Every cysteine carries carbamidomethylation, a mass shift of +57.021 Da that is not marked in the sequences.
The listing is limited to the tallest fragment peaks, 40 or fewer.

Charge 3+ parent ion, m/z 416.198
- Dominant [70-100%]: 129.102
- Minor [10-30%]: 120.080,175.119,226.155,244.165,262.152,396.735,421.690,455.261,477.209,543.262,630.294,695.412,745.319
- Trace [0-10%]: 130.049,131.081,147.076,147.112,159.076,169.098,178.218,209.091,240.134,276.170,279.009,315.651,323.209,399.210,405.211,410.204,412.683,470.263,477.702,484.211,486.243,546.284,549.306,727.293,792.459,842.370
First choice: FKEPDSGSHSR 0.99
Modifications: none
Formula: C52H79N17O19
Calculated monoisotopic mass: 1245.5738 Da
Backbone bonds with an ion: 9 of 10
From protein: WW domain-containing transcription regulator protein 1 (WWTR1, Q9GZV5)
Residues: 53-63
Organism: Homo sapiens
Assignments: 120.08 = immonium F; 175.12 = y1+; 262.15 = y2+; 276.17 = b2+; 315.65 = y6++; 399.21 = y3+; 405.21 = b3+; 412.68 = y8-H2O++; 421.69 = y8++; 477.21 = y9-H2O++; 477.70 = y9-NH3++; 484.21 = b9-H2O++; 486.24 = y4+; 543.26 = y5+; 630.29 = y6+; 745.32 = y7+; 842.37 = y8+

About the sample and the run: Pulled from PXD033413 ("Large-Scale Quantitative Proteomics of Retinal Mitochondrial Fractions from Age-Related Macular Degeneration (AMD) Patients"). Species of origin: Homo sapiens. Experimental condition: material: retinal pigment epithelium, organelle-enriched fraction; clinical group: no AMD (Minnesota Grading System stage 1). Proteins were proteolysed with trypsin. The instrument was Orbitrap Fusion Lumos.